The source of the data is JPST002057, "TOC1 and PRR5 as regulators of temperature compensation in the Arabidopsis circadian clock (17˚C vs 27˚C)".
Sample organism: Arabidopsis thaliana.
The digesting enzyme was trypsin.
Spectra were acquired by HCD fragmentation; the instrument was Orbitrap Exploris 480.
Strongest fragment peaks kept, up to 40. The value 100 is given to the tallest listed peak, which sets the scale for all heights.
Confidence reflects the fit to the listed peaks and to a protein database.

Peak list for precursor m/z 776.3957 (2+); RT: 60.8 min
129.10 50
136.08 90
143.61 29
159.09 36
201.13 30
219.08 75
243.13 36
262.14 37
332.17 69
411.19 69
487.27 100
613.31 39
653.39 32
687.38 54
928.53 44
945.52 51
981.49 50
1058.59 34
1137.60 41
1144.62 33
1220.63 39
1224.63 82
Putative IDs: {"M[+15.9949]ALYEQLSIPSQR": "90%"}
Elemental formula: C67H110N18O22S
Precursor error: +0.4 ppm
Explained intensity: 45%
Bond coverage: 5 of 12
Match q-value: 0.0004
Order taken from the database: M1-A2, Y4-E5, Q6-L7, S8-I9, P10-R13
Interpreted peaks: 136.08 Imm-Y; 201.13 LS internal; 219.08 b2; 332.17 b3; 487.27 y4; 687.38 y6; 928.53 y8; 1220.63 y10